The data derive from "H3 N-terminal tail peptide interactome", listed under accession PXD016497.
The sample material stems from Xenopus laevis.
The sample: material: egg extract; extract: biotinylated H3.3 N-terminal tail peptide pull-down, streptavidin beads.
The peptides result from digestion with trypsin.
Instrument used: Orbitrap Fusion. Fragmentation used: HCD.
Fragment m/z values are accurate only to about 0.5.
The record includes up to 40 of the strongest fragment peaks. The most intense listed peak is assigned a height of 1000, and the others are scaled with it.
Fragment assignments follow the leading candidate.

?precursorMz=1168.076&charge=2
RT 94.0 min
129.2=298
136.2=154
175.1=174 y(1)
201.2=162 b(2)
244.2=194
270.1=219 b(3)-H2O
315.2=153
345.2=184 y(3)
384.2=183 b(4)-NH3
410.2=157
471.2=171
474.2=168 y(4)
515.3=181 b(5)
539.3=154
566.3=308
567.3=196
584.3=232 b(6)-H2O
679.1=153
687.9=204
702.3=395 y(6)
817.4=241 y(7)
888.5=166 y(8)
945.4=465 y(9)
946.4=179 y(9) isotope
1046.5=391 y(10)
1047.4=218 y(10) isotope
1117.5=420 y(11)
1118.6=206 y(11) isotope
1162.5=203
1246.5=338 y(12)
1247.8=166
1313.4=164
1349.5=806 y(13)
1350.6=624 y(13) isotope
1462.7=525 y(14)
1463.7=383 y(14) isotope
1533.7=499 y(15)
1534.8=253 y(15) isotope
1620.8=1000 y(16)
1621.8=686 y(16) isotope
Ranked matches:
  ISSINSISALCEATGADVEEVAR | confident, 99%
PTMs: none
Molecular formula: C96H163N27O38S
Calculated mass: 2334.1373 Da
Share of listed intensity explained: 78%
Bond coverage: 16 of 22
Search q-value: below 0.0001
Observed mass: 2334.137 Da